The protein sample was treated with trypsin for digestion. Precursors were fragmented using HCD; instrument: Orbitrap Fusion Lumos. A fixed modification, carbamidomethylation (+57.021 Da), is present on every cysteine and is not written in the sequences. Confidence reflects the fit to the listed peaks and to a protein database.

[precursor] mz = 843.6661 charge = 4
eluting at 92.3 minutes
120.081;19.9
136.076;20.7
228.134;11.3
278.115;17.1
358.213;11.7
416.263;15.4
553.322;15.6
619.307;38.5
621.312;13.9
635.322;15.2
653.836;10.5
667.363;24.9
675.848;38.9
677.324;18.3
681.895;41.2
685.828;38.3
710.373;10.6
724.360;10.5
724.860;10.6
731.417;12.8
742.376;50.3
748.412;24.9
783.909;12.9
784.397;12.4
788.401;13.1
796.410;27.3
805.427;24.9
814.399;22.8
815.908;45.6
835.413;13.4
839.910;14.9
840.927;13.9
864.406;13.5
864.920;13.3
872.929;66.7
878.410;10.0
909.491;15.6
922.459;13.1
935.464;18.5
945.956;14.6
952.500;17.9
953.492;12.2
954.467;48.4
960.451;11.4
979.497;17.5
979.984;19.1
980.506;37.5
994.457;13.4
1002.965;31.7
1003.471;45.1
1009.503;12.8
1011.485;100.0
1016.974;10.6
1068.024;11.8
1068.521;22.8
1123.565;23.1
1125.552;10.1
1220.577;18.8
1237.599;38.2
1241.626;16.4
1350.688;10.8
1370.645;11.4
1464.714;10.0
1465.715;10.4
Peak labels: 416.263: y4+, 553.322: y5+ +H, 667.363: y6+ +N, 796.410: y7+ +E, 909.491: y8+ +L, 1241.626: y11+ +NM[Oxidation]A, 621.312: y11++, 1370.645: y12+ +E, 685.828: y12++, 742.376: y13++ +L, 815.908: y14++ +F, 872.929: y15++ +N, 954.467: y16++ +Y, 1011.485: y17++ +N, 1068.024: y18++ +L, 358.213: b3+ +FPL, 635.322: b5+ +YN, 748.412: b6+ +L, 805.427: b7+ +G, 952.500: b8+ +F, 1009.503: b9+ +G, 1123.565: b10+ +N, 1237.599: b11+ +N, 1350.688: b12+ +L, 1464.714: b13+ +N, 677.324: y12-NH3++, 1465.715: y13-H2O+, 710.373: y13-CH4SO++, 783.909: y14-CH4SO++, 840.927: y15-CH4SO++, 864.406: y15-NH3++, 922.459: y16-CH4SO++, 945.956: y16-NH3++, 1002.965: y17-NH3++, 788.401: b7-NH3+, 935.464: b8-NH3+, 1220.577: b11-NH3+, 228.134: NL internal, 278.115: YN internal, 120.081: immonium F, 136.076: immonium Y, 1003.471: y17-NH3++ M+1, 1068.521: y18++ M+1
Sequences that fit:
* FPLYNLGFGNNLNYNFLENM[Oxidation]ALENHGLAR, 70%
* PFLYNLGFGNNLNYNFLENM[Oxidation]ALENHGLAR, 25%